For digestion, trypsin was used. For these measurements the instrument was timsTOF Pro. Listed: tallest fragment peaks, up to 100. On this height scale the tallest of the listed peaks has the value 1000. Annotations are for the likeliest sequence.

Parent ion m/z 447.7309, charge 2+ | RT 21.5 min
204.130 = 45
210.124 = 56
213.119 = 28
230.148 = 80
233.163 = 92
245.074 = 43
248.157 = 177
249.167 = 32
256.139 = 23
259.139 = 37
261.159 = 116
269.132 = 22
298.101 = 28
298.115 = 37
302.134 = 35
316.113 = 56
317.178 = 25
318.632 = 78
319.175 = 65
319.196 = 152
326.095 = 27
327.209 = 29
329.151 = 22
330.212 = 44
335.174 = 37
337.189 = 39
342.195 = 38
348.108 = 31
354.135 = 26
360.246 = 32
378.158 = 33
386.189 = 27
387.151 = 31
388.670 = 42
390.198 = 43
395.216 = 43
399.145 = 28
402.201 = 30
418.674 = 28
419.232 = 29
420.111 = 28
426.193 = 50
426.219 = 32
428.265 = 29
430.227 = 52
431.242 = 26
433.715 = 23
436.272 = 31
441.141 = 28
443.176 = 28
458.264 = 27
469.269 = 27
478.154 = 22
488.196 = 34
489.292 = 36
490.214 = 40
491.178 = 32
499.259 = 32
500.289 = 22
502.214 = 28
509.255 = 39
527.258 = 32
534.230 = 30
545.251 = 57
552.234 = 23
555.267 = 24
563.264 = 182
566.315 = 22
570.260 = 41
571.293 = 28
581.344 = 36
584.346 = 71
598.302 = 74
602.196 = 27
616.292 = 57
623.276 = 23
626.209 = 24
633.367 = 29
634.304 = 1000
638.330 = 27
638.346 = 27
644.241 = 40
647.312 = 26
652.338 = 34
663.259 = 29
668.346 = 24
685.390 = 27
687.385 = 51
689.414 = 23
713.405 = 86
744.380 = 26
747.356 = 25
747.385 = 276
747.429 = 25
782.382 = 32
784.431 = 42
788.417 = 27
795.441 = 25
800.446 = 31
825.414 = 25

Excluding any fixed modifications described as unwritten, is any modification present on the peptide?
Negative.

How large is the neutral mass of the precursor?
It comes to 893.447 Da, via (m/z − 1.00728) × 2.

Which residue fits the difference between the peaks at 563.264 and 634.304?
It works out to 71.040, which fits alanine (A) (residue mass 71.037).

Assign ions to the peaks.
* 230.148 = y2-H2O
* 233.163 = a2
* 245.074 = internal-DE
* 248.157 = y2
* 261.159 = b2
* 298.101 = internal-ADE-H2O
* 302.134 = internal-EAT
* 316.113 = internal-ADE
* 319.196 = y3
* 387.151 = internal-ADEA
* 430.227 = y4-H2O
* 545.251 = y5-H2O
* 563.264 = y5
* 616.292 = y6-H2O
* 634.304 = y6
* 747.385 = y7

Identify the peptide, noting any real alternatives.
* FLADEATK	almost certain, 98%

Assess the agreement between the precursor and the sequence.
Theoretical m/z = 447.7320, thus error = -2.5 ppm.

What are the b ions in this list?
b2.

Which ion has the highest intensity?
m/z 634.304 is assigned as y6, that is, the last 6 residues (ADEATK), charge 1+.

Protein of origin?
Succinate--CoA ligase [ADP-forming] subunit alpha (sucD, A0A0H3C3C4), residues 195 to 202.